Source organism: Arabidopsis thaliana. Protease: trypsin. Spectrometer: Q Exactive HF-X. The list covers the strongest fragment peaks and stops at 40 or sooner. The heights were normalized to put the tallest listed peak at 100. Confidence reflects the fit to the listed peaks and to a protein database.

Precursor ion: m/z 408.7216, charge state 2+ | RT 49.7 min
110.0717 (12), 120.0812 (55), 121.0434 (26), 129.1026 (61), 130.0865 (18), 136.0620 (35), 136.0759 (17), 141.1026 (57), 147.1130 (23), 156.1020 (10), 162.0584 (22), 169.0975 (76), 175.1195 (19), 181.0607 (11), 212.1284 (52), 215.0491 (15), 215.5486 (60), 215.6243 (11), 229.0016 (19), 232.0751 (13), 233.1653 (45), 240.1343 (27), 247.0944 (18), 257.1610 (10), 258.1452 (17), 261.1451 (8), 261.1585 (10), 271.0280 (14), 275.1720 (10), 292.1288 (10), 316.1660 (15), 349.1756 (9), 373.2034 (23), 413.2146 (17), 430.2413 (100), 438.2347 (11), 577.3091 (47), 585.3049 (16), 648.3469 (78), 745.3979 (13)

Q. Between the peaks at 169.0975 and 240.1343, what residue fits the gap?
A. The gap comes to 71.0368. The residue that fits is alanine (A), residue mass 71.0371.

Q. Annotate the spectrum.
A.
y1 175.12
y4 430.24
y4++ 215.62
y5 577.31
y6 648.35
y7 745.40
y7++ 373.20
b2 169.10
b3 240.13
y4-NH3 413.21
a2 141.10
int PAF 316.17
F immonium 120.08

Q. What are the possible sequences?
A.
- APAFPGTR - near certain, 99%

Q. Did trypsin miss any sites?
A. Missed cleavages: none.